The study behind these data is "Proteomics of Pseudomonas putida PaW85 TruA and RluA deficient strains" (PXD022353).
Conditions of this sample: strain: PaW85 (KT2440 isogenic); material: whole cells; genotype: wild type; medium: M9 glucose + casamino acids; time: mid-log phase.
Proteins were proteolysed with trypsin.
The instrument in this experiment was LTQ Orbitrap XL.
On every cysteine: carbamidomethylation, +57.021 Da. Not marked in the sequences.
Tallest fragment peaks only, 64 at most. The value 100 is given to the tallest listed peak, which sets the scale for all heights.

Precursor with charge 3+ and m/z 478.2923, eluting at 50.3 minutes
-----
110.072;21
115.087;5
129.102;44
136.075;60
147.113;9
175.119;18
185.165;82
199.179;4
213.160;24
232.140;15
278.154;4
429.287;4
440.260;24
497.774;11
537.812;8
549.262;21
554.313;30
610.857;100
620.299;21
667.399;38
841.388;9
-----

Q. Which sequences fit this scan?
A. VLLLDHANKPGKK
Match probability: 0.99

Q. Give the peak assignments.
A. 147.113: y1; 440.260: y8(2+); 497.774: y9(2+); 554.313: y10(2+); 610.857: y11(2+); 667.399: y12(2+); 213.160: b2; 129.102: y1-18; 185.165: a2; 110.072: H immonium

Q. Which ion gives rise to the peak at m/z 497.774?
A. It is y9(2+) at m/z 497.774: the last 9 residues (DHANKPGKK), charge 2+.

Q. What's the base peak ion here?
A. m/z: 610.857 | Ion: y11(2+) | Description: the last 11 residues (LLDHANKPGKK), charge 2+